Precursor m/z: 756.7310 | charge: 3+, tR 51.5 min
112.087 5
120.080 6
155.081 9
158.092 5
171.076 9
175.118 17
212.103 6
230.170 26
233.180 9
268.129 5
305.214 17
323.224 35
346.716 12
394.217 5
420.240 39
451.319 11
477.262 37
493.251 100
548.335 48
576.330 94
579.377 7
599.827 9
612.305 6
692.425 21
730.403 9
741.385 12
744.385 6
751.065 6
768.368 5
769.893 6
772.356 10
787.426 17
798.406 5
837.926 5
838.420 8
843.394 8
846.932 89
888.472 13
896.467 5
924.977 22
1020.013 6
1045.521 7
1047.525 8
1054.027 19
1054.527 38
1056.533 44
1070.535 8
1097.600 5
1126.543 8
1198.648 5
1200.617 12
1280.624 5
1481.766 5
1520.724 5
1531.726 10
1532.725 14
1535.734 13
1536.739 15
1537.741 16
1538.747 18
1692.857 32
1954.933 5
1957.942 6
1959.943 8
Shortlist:
1. (tmtpro)-DGVPGGPGETGK(tmtpro)N(deam)GGFGR - 99%
PTMs: a TMTpro tag on the N-terminus, a TMTpro tag on K12 and deamidation on N13 | Chemical formula: C85[13C]14H156N24[15N]4O32 | Monoisotopic mass: 2267.1792 Da | Mass error: -3.5 ppm | Bonds covered: 10 of 17
Fragment matches:
* 112.087 = immonium R-NH3
* 120.080 = immonium F
* 155.081 = internal-PG
* 158.092 = y1-NH3
* 175.118 = y1
* 212.103 = internal-PGG
* 305.214 = whole tag
* 420.240 = b1
* 477.262 = b2
* 493.251 = y5
* 548.335 = a3
* 576.330 = b3
* 599.827 = y9++
* 730.403 = b5
* 741.385 = y12++
* 769.893 = y13++
* 787.426 = b6
* 798.406 = y14++
* 837.926 = y15-H2O++
* 838.420 = y15-NH3++
* 846.932 = y15++
* 888.472 = b13++
* 896.467 = y16++
* 924.977 = y17++
* 1070.535 = b9
* 1097.600 = y8
* 1198.648 = y9
* 1481.766 = y12
* 1692.857 = y15

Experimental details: The sample was taken from Homo sapiens. Proteins were subjected to digestion with trypsin. The spectra come from Orbitrap Exploris 480, and fragmentation was by HCD.